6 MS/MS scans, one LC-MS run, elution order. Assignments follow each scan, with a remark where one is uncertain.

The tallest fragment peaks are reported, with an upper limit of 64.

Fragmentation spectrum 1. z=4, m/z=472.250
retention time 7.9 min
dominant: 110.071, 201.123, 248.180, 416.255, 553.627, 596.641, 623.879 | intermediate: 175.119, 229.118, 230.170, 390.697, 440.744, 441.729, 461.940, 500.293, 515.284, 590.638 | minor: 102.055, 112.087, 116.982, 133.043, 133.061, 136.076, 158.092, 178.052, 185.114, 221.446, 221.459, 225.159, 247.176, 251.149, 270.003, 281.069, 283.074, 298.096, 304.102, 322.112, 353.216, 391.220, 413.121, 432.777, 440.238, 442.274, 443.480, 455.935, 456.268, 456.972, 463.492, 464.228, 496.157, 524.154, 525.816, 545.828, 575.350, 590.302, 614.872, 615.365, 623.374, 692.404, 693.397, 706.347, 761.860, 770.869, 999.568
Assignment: no confident match

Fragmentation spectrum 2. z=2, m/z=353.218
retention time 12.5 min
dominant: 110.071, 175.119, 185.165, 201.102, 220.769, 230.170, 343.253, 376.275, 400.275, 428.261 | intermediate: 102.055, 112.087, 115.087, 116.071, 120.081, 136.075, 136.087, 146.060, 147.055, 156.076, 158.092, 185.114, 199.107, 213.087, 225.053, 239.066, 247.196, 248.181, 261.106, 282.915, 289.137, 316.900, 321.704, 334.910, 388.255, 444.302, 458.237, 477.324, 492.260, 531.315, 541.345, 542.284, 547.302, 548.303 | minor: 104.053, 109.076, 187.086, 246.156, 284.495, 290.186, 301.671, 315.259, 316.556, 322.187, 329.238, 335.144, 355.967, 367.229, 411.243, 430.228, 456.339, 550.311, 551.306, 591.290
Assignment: unidentified

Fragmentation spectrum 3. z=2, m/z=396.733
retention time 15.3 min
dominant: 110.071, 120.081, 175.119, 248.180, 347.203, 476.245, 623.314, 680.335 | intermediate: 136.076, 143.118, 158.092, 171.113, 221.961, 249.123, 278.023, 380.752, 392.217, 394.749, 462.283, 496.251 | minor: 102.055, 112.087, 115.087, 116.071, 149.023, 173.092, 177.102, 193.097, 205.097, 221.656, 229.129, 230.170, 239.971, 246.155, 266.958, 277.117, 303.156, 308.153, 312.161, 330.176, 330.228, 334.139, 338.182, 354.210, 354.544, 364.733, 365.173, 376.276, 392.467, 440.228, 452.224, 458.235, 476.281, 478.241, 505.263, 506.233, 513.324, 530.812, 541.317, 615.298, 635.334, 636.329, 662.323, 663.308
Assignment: unassigned

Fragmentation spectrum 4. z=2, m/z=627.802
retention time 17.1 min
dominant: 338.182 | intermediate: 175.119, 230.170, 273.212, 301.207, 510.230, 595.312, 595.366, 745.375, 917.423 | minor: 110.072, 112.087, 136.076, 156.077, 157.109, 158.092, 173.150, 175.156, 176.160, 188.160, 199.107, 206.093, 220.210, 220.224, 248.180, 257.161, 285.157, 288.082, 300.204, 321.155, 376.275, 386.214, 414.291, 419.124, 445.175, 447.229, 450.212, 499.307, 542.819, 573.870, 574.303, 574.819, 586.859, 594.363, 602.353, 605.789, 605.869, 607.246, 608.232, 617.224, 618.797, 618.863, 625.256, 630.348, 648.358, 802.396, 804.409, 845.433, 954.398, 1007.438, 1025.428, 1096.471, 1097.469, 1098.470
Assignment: (tmt)-ASNQDSM(ox)TR (prob. 45%)
Assignments: 112.087 [imm R-NH3] | 157.109 [y1-H2O] | 158.092 [y1-NH3] | 175.119 [y1] | 230.170 [intact tag] | 273.212 [a1] | 301.207 [b1] | 510.230 [y4] | 607.246 [y5-H2O] | 608.232 [y5-NH3] | 618.797 [precursor-H2O++] | 625.256 [y5] | 630.348 [b4] | 745.375 [b5] | 954.398 [y8]

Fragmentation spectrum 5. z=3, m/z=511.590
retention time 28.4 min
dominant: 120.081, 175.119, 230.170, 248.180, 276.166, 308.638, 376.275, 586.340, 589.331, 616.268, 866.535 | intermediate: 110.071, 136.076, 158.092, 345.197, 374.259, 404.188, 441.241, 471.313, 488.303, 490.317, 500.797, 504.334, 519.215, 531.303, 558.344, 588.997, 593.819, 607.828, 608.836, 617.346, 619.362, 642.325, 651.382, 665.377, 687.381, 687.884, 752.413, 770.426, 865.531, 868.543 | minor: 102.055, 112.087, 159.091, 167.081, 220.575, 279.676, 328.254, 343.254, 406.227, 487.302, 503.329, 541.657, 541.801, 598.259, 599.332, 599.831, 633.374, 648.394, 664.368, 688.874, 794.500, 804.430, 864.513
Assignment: no confident match

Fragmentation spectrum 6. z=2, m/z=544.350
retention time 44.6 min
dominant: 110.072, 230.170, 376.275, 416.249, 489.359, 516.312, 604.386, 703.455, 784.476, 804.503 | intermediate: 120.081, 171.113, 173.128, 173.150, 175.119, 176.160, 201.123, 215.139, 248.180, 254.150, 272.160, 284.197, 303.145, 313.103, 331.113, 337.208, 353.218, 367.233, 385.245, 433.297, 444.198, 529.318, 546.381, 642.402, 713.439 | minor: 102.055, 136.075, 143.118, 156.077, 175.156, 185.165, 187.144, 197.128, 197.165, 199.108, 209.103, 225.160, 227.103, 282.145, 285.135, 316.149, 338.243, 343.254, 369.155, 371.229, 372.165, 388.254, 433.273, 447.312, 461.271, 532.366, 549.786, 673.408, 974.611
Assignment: no confident match

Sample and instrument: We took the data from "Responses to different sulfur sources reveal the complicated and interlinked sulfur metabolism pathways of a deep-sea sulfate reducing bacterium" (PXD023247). The biological material was derived from Oceanidesulfovibrio marinus. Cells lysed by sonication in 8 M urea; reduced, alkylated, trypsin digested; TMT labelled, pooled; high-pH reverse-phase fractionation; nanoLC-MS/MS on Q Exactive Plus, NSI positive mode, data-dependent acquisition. Conditions of this sample: run type: fraction series; strain: CS1; material: cells. Enzyme: trypsin. The fragmentation method was HCD, and the measurements were made on Q Exactive Plus.